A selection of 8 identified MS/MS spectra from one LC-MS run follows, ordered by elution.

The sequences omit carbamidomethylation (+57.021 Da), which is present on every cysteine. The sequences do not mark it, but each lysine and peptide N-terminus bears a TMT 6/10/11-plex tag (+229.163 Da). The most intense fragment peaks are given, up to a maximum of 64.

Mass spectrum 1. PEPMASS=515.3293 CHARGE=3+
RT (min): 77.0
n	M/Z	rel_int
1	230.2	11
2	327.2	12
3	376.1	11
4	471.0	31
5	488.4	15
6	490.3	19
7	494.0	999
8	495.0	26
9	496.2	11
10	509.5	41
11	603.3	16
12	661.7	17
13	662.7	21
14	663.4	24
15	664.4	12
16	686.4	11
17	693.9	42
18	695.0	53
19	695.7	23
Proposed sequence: VRPVLM(ox)LNK
Confidence: highly likely, 90%
Other contenders: none
Explained peaks:
509.5: parent-H2O^3
663.4: b4-H2O
664.4: b4-H2O 13C

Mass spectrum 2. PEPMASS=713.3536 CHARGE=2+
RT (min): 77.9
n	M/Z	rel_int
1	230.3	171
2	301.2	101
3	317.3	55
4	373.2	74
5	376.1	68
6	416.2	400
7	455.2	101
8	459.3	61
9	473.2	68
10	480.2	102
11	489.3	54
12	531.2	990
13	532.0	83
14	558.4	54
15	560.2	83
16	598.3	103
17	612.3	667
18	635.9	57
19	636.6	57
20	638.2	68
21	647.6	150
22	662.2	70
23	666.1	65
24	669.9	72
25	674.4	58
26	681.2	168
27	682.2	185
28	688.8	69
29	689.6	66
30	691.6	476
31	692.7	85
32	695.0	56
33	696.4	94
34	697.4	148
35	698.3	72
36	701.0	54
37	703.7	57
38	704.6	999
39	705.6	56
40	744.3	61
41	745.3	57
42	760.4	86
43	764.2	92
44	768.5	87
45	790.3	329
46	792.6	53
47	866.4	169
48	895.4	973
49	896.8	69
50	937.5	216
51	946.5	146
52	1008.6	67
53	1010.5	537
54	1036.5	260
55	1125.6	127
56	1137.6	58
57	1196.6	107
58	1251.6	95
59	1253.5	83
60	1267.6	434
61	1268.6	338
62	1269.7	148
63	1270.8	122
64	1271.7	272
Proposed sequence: ADDMQFVTNR
Confidence: almost certain, 99%
Other contenders: none
Explained peaks:
301.2: b1
373.2: y3-NH3
416.2: b2
489.3: y4
531.2: b3
532.0: b3 13C
662.2: b4
704.6: parent-H2O^2
790.3: b5
895.4: y7
937.5: b6
1010.5: y8
1036.5: b7
1125.6: y9
1137.6: b8
1251.6: b9

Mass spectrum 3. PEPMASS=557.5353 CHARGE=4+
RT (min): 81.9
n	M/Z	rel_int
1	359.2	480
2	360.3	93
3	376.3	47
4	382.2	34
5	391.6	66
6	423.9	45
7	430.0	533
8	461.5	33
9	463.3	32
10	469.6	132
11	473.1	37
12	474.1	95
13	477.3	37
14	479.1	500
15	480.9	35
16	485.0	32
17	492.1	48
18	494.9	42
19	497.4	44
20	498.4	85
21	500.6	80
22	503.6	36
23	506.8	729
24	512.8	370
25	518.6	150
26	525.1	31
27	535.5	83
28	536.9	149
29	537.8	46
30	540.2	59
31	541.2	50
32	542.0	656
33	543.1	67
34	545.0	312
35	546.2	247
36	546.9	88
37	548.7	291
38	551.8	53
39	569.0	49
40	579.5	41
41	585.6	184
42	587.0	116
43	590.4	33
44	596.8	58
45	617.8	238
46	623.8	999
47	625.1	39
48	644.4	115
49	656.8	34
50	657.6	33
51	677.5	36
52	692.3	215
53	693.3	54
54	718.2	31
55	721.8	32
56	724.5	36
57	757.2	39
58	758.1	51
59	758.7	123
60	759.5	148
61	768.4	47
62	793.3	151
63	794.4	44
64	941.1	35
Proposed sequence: EFGKDHDFTFADPSR
Confidence: almost certain, 99%
Other contenders: none
Explained peaks:
359.2: y3 or b1
430.0: b7^3
474.1: y4
479.1: b8^3
512.8: b9^3
518.6: b5^2
545.0: y5
585.6: b11^3
587.0: b6^2
596.8: y10^2
623.8: y14^3 or b12^3
644.4: b7^2
692.3: y6
693.3: y6 13C
759.5: b9-H2O^2
768.4: b9^2
793.3: y7
794.4: y7 13C

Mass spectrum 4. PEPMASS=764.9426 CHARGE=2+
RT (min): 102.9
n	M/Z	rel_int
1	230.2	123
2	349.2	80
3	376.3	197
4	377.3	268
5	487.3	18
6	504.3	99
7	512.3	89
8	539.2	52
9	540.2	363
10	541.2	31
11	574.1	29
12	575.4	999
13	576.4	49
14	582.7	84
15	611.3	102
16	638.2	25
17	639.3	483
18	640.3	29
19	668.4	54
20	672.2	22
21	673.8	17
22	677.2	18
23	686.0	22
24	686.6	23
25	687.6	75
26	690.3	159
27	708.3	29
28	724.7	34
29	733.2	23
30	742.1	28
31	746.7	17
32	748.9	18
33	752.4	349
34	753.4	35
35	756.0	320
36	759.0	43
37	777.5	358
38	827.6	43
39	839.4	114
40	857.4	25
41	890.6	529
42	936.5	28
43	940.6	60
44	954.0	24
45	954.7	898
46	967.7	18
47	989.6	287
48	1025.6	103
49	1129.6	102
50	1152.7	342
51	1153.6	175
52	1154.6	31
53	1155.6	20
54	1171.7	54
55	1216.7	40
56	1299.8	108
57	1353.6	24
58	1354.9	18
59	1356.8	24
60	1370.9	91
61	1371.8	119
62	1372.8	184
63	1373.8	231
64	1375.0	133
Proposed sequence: FYVLSDAQK
Confidence: almost certain, 99%
Other contenders: none
Explained peaks:
349.2: a1
376.3: y1
377.3: b1
504.3: y2
512.3: a2
540.2: b2
541.2: b2 13C
575.4: y3
576.4: y3 13C
611.3: a3
639.3: b3
640.3: b3 13C
690.3: y4
752.4: b4
753.4: b4 13C
756.0: parent-H2O^2
777.5: y5
839.4: b5
890.6: y6
936.5: b6-H2O
954.7: b6
989.6: y7
1025.6: b7
1152.7: y8

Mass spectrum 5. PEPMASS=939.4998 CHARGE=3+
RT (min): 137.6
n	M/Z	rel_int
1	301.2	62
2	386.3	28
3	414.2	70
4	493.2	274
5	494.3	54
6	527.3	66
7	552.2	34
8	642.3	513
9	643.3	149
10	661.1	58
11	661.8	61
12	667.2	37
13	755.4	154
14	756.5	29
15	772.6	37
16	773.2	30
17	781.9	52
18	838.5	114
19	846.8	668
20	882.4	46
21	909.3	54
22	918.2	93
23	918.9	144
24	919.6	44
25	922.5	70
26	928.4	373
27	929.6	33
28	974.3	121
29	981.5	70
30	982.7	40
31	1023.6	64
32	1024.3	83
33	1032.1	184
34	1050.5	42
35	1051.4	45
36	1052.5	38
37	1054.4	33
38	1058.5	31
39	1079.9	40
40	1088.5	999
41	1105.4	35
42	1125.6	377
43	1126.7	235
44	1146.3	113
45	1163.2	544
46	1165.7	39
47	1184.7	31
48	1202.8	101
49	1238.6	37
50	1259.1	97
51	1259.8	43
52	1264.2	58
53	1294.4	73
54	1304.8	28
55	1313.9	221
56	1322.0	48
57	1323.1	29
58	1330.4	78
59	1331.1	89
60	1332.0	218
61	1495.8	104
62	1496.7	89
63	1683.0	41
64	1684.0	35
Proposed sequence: ALLDLPEAIRPSADALAVYDSCAR
Confidence: almost certain, 99%
Other contenders: none
Explained peaks:
301.2: b1
414.2: b2
493.2: y4
494.3: y4 13C
527.3: b3
642.3: b4
643.3: b4 13C
755.4: b5
756.5: b5 13C
846.8: b14^2
918.9: y17^2
974.3: b17^2
981.5: b7
982.7: b7 13C
1023.6: b18^2
1054.4: y9
1088.5: y20^2
1105.4: b19^2
1125.6: y10
1126.7: y10 13C
1165.7: b9
1259.1: y23^2
1304.8: b10-NH3
1495.8: y14
1496.7: y14 13C

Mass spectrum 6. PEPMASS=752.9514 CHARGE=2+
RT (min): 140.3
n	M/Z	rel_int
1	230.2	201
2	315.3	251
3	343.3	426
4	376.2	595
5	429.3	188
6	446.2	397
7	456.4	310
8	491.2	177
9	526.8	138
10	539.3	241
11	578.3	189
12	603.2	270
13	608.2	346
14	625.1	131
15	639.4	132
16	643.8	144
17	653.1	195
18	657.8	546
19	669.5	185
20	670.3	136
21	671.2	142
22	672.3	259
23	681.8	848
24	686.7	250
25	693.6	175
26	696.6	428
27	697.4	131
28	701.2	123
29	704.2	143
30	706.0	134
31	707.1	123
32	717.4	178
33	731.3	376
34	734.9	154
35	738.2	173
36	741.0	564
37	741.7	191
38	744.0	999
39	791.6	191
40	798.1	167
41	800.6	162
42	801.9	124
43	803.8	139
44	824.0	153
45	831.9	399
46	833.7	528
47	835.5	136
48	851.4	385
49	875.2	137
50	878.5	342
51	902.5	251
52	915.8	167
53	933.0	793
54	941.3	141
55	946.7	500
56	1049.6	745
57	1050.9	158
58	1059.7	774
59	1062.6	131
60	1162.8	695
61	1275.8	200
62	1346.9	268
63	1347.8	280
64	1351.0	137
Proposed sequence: LIFTELIPSSR
Confidence: almost certain, 99%
Other contenders: none
Explained peaks:
315.3: a1
343.3: b1
429.3: y4-NH3
446.2: y4
456.4: b2
603.2: b3
672.3: y6
744.0: parent-H2O^2
833.7: b5
902.5: y8
946.7: b6
1049.6: y9
1059.7: b7
1162.8: y10

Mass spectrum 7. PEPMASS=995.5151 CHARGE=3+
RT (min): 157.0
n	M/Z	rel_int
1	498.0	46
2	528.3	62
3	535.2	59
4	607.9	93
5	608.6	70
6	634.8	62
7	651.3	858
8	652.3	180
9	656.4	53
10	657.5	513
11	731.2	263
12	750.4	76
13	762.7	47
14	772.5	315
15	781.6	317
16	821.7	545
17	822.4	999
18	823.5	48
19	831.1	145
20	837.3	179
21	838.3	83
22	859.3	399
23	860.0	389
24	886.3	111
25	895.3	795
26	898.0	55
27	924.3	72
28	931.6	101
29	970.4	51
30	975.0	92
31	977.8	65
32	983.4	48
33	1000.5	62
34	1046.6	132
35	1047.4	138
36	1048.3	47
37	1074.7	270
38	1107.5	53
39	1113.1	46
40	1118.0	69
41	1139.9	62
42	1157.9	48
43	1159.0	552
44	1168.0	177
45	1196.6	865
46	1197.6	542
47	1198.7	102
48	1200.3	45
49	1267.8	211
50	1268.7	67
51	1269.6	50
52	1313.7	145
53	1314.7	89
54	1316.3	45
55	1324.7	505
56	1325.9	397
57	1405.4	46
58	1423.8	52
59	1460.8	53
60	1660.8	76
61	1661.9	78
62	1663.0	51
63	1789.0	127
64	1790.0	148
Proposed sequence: FASPADIDPAVFTVGAPVYSVPEYSR
Confidence: almost certain, 99%
Other contenders: none
Explained peaks:
607.9: b10^2
651.3: y5
652.3: y5 13C
657.5: b11^2
731.2: b12^2
750.4: y6
772.5: b13-H2O^2
781.6: b13^2
831.1: b14^2
837.3: y7
838.3: y7 13C
859.3: b15^2
886.3: y16^2 or b16-H2O^2
895.3: b16^2
931.6: b7
983.4: y8-NH3
1000.5: y8
1046.6: b8
1074.7: b19^2
1168.0: b21^2 or y22-H2O^2
1196.6: y10
1197.6: y10 13C
1267.8: y11
1268.7: y11 13C
1313.7: b11
1314.7: b11 13C
1324.7: y12
1325.9: y12 13C
1423.8: y13
1460.8: b12
1660.8: b14
1661.9: b14 13C
1789.0: b16
1790.0: b16 13C

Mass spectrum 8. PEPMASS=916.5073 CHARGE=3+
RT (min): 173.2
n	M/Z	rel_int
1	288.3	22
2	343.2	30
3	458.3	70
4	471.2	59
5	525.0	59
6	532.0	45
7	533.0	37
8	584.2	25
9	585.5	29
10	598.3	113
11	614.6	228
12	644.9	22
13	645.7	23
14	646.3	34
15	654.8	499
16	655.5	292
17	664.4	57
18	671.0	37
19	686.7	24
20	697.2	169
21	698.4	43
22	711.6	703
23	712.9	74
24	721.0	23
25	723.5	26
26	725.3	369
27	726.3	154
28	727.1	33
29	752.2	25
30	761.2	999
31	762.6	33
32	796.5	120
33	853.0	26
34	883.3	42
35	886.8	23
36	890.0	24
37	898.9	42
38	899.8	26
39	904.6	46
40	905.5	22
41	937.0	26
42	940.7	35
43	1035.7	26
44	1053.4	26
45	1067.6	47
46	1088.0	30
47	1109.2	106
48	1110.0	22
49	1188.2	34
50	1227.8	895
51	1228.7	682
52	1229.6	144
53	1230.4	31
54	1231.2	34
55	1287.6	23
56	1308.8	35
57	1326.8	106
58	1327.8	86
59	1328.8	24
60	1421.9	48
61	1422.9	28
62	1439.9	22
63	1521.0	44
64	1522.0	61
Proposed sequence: IDPGLPSSAQLLVPDGEALLEDLR
Confidence: highly likely, 90%
Other contenders: none
Explained peaks:
288.3: y2
343.2: b1
458.3: b2
598.3: b10^2
614.6: y11^2
654.8: b11^2 or y12-H2O^2
711.6: b12^2
725.3: b5
726.3: b5 13C
761.2: b13^2
1067.6: b9
1227.8: y11
1228.7: y11 13C
1308.8: b11
1326.8: y12
1327.8: y12 13C
1421.9: b12
1422.9: b12 13C
1439.9: y13
1521.0: b13

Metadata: Organism: Paratrimastix pyriformis. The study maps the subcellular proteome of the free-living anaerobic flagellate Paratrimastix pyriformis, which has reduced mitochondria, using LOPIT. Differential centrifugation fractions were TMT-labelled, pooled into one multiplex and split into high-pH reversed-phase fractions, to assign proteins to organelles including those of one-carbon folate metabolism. Enzyme: trypsin. Instrument: Orbitrap Fusion (fragmentation by CID). Low-resolution MS/MS; allow 0.5 m/z on fragment masses.